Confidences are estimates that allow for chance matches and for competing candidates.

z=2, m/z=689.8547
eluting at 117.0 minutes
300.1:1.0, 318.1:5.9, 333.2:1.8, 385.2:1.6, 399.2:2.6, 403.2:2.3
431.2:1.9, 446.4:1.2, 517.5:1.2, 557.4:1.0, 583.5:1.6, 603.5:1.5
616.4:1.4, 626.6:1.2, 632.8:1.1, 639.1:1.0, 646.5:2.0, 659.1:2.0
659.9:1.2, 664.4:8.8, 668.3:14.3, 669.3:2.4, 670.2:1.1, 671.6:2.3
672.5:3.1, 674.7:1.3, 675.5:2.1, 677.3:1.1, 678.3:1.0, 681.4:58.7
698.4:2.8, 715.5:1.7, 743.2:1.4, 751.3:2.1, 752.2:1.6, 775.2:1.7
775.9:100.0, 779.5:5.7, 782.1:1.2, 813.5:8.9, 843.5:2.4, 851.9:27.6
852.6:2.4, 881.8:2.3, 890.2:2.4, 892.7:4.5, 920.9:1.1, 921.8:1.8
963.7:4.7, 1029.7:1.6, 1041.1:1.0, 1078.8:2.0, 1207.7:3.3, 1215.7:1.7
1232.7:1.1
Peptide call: (+43.01)-KEDALDFALWK
Match probability: 0.80
Alternatives: K(+43.01)EDALDFALWK - 0.05
Same sequence; the site is what is uncertain.
Marked peaks (first sequence): 664.4 (y5) | 779.5 (y6) | 892.7 (y7) | 963.7 (y8) | 1078.8 (y9) | 1207.7 (y10) | 399.2 (b3-17) | 698.4 (b6-17)

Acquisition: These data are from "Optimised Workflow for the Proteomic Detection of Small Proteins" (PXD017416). The sample was sourced from Bacillus subtilis subsp. subtilis str. 168. Recorded for this sample: strain: 168 trp+; material: cells; extract: Lys-C digest; method: LTQ Orbitrap Elite, CID. These are CID spectra. Fragment m/z values are accurate only to about 0.5.